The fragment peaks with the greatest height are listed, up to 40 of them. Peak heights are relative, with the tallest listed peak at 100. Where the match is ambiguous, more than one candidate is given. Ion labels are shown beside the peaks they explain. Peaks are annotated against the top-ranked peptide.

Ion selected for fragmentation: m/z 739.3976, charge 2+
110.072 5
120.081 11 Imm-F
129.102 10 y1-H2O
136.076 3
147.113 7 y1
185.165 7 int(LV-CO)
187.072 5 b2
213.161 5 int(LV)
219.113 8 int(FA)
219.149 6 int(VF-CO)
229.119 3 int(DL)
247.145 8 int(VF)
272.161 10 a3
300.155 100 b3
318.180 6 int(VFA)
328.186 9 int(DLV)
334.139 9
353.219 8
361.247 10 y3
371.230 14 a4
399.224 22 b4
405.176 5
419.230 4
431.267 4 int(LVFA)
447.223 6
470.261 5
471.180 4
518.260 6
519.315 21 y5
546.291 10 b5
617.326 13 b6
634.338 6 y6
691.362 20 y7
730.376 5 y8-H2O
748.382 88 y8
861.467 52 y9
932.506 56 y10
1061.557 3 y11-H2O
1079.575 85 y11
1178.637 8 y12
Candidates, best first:
- ADLVFAIGGDGTTLK | 99%
Formula: C66H108N16O22
Calculated mass: 1476.7824 Da
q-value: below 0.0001
Protein match: NAD kinase (nadK, A0A060HKV2)
Position in protein: 68-82
Organism: Nitrososphaera viennensis
Observed mass: 1476.781 Da

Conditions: The biological source of the sample is Nitrososphaera viennensis EN76. Sample conditions: strain: EN76; material: cells; treatment: copper limitation (TETA chelator); time: 13 days; extract: TRIzol protein extract. Proteolysis: trypsin. The instrument was Q Exactive Plus. Peaks come from MaxQuant's processed lists, in which most multiply charged fragments are given as 1+.